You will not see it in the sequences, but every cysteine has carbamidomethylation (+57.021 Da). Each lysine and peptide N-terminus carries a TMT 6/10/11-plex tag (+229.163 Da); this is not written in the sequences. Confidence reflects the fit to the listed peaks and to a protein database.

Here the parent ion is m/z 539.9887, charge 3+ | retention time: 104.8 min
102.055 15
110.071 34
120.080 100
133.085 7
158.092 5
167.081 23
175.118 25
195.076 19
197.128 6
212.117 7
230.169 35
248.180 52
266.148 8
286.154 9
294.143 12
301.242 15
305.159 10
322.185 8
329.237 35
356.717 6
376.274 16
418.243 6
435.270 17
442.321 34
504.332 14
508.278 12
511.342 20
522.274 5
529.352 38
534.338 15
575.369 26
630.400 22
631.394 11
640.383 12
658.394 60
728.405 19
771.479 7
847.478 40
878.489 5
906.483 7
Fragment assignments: y(1) = 175.118, y(2) = 322.185, y(3) = 435.270, y(4) = 534.338, y(5) = 631.394, y(7) = 847.478, b(1) = 329.237, b(2) = 442.321, b(3) = 529.352, b(4) = 658.394, b(5) = 771.479, y(1)-NH3 = 158.092, y(2)-NH3 = 305.159, y(3)-NH3 = 418.243, b(3)-H2O = 511.342, b(4)-H2O = 640.383, a(1) = 301.242, a(4) = 630.400, S[Dehydrated]P internal = 167.081, PV internal = 197.128, S[Dehydrated]PV internal = 266.148, E immonium = 102.055, F immonium = 120.080, cleaved tag = 230.169
Assignment: VLSEIFS[Dehydrated]PVLFR, probable, 90%
Modifications: dehydration on S7
Source protein: Phosphatidylinositol 3-kinase regulatory subunit alpha (Pik3r1, P26450)
Protein positions: 263-274
Order not fixed by the main ion series: F6-S7

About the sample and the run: Biological source: Mus musculus. Sample conditions: material: CD4+ T cell blasts; extract: streptavidin affinity purification; mixed: p110δ-AviTag vs control pull-down, unstimulated vs TCR-stimulated. Digestion: trypsin. Fragmentation by HCD; spectra measured on Q Exactive Plus.